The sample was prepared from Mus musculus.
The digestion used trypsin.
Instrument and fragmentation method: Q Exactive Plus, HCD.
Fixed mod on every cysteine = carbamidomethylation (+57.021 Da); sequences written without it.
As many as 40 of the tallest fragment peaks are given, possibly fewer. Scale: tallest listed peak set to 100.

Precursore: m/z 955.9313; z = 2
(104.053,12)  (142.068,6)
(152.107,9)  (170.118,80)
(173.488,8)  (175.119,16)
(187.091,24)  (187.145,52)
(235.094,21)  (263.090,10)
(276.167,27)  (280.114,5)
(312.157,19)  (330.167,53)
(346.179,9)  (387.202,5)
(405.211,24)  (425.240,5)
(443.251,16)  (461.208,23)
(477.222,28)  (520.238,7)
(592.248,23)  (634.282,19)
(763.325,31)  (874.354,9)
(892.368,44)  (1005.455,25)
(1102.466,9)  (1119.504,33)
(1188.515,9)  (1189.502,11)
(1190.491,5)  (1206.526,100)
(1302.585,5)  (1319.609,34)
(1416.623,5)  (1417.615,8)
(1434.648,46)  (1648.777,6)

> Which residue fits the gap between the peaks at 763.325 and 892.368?
Taking the difference yields 129.043, in agreement with glutamate (E), residue mass 129.043.

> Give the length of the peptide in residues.
15 residues.

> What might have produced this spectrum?
#1 MMK(hib)DISNLEENDETR 0.90

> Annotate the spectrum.
y1 175.12 | y2 276.17 | y3 405.21 | y4 520.24 | y5 634.28 | y6 763.33 | y7 892.37 | y8 1005.46 | y9 1119.50 | y10 1206.53 | y11 1319.61 | y12 1434.65 | y13 1648.78 | b2 263.09 | b3 477.22 | b4 592.25 | y3-H2O 387.20 | y7-H2O 874.35 | y9-NH3 1102.47 | y10-H2O 1188.52 | y10-NH3 1189.50 | y11-NH3 1302.59 | y12-H2O 1416.62 | y12-NH3 1417.62 | a2 235.09 | int K(hib)D 330.17 | int MK(hib) 346.18 | int K(hib)DI 443.25 | int MK(hib)D 461.21 | imm M 104.05

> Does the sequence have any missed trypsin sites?
Zero missed sites.

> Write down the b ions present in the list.
b2, b3 and b4.

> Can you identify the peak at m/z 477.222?
The ion b3 accounts for m/z 477.222: the first 3 residues (MMK), charge 1+.